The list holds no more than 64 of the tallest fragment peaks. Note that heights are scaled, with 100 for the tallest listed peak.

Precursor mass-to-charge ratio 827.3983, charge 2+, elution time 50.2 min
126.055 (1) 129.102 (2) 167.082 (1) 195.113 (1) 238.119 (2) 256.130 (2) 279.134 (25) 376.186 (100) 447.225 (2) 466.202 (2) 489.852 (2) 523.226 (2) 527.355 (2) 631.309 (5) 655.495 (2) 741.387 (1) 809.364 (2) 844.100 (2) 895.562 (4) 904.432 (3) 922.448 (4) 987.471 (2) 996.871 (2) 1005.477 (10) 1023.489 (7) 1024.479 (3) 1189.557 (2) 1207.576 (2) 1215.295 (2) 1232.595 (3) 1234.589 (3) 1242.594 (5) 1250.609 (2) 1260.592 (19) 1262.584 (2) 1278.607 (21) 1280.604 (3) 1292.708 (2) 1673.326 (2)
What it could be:
#1 GPGGSGAGPGGGLTPSAPPY (confidence 0.90)
Modifications: none
Chemical formula: C72H108N20O25
Precursor error: +1.6 ppm
Explained intensity: 84%
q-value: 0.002
Observed mass: 1652.782 Da
Order taken from the database: G1-G12, P15-S16, P19-Y20
Fragment matches: 279.134: y2 | 376.186: y3 | 447.225: y4 | 631.309: y6 | 809.364: b12 | 922.448: b13 | 1023.489: b14 | 1207.576: b16 | 1278.607: b17 | 1280.604: y15-H2O | 466.202: b7-H2O | 523.226: b8-H2O | 904.432: b13-H2O | 1005.477: b14-H2O | 1189.557: b16-H2O | 1260.592: b17-H2O | 1250.609: a17 | 195.113: internal PP | 238.119: internal PSA-H2O | 256.130: internal PSA

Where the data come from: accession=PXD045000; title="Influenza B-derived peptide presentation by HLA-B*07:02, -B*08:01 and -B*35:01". Origin (species): Homo sapiens. Sample details: strain: C1R.B*07:02; material: B-lymphoblastoid cells; genotype: transfected with HLA-B*07:02; treatment: uninfected; extract: HLA class I peptides immunopurified with W6/32 antibody; fraction: pool 3. The analysis was done without digesting the sample with a protease. Data were collected on Q Exactive.